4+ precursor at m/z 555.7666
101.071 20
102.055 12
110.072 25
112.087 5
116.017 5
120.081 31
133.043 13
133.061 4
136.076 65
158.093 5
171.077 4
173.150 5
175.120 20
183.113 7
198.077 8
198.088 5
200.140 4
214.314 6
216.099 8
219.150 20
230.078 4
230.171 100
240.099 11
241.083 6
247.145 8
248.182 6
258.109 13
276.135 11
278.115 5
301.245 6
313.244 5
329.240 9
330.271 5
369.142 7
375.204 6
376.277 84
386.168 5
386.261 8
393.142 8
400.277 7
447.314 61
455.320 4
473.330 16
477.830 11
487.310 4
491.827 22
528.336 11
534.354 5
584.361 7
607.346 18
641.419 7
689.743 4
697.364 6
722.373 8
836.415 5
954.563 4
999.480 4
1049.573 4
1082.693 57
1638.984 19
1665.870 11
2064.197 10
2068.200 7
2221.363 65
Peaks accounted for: 101.071: Q immonium, 102.055: E immonium, 120.081: F immonium, 133.043: C(cam) immonium, 136.076: Y immonium, 219.150: a2, 230.171: tag ion, 247.145: b2, 375.204: b3, 376.277: y1, 386.168: int. QEQ, 393.142: int. YND, 447.314: y2, 607.346: y3, 722.373: y4, 836.415: y5, 999.480: y6
Likeliest peptide: VFQSSTSQEQVYNDC[+57.0215]AK[+229.1629] (confidence 99%)
Mods: carbamidomethylation on C15 and a TMT 6/10/11-plex tag on K17 | Formula: C91[13C]4H147N24[15N]O34S | Theoretical neutral mass: 2219.0368 Da | Precursor error: +0.2 ppm | Matched intensity: 49% | Backbone bonds with an ion: 8 of 16 | From protein: Kinesin-1 heavy chain (KIF5B, P33176) | Protein's organism: Homo sapiens | Measured neutral mass: 2219.037 Da

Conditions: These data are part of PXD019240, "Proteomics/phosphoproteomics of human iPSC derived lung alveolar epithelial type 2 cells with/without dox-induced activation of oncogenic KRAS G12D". The sample was obtained from Homo sapiens. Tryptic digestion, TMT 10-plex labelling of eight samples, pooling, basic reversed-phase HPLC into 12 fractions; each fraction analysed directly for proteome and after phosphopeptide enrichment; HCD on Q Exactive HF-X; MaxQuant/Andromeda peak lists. Sample conditions: strain: iPSC line with NKX2-1 GFP and SFTPC tdTomato reporters; material: iPSC-derived alveolar epithelial type 2 cells; genotype: doxycycline-inducible KRAS G12D in AAVS1; extract: whole proteome; tmt mix: doxycycline vs vehicle. The protease used was trypsin. The instrument used was Q Exactive HF-X. Where isotope peaks gave a fragment's charge, it was converted to its singly charged m/z.